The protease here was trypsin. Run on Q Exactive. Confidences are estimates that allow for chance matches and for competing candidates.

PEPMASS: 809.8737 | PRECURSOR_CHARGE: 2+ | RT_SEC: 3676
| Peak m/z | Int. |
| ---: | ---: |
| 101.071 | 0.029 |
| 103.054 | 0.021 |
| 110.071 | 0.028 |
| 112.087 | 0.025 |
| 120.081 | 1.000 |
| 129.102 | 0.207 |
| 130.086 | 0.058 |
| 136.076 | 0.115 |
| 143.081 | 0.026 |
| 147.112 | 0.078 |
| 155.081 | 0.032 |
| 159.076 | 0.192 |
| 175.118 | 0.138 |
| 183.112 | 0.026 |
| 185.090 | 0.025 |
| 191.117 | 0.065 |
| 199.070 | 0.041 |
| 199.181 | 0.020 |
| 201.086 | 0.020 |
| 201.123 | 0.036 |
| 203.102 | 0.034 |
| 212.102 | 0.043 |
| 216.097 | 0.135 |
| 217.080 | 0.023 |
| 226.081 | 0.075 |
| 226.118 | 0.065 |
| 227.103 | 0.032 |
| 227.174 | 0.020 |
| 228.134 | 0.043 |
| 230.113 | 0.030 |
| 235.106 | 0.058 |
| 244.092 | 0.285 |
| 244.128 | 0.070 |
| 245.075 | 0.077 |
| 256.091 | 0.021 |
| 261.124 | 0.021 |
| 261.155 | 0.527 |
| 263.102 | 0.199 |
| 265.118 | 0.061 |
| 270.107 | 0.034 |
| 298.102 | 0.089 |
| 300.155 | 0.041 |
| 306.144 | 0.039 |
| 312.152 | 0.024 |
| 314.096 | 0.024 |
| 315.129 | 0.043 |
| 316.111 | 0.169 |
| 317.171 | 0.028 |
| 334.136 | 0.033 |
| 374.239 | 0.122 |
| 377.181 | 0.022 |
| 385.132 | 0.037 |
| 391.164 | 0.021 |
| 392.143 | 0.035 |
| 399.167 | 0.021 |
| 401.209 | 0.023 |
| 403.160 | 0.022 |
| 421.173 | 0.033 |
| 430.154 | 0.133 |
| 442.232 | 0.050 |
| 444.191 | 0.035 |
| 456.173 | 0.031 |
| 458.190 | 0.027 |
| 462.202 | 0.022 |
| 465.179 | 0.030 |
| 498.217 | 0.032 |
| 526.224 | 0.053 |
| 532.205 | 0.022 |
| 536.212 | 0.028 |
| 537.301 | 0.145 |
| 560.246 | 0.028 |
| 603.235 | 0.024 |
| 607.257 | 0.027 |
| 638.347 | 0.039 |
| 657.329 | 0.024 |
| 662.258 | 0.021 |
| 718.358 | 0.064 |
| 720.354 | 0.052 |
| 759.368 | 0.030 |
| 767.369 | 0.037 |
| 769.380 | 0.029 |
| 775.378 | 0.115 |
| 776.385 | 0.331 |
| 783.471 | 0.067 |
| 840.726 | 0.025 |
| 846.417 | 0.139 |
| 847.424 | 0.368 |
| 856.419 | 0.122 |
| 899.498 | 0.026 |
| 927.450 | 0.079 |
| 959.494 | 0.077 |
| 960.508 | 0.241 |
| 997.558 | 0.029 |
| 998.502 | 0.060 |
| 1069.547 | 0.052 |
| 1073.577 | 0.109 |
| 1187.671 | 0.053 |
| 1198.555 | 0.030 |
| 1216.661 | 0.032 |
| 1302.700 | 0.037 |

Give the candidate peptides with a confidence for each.
SAFDEAAASMTYLNK, 0.99

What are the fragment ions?
120.081 (imm(F)); 129.102 (y1-H2O); 130.086 (y1-NH3); 136.076 (imm(Y)); 147.112 (y1); 159.076 (b2); 212.102 (internal AAS-H2O); 230.113 (internal AAS); 244.128 (y2-NH3); 261.155 (y2); 298.102 (internal DEA-H2O); 306.144 (b3); 316.111 (internal DEA); 334.136 (internal AFD); 374.239 (y3); 391.164 (internal ASMT); 392.143 (internal FDE); 403.160 (b4-H2O); 421.173 (b4); 532.205 (b5-H2O); 537.301 (y4); 603.235 (b6-H2O); 638.347 (y5); 769.380 (y6); 856.419 (y7); 927.450 (y8); 998.502 (y9); 1069.547 (y10); 1198.555 (y11)

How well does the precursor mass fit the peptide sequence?
The calculated m/z equals 809.8745; accordingly, the error equals -1.0 ppm.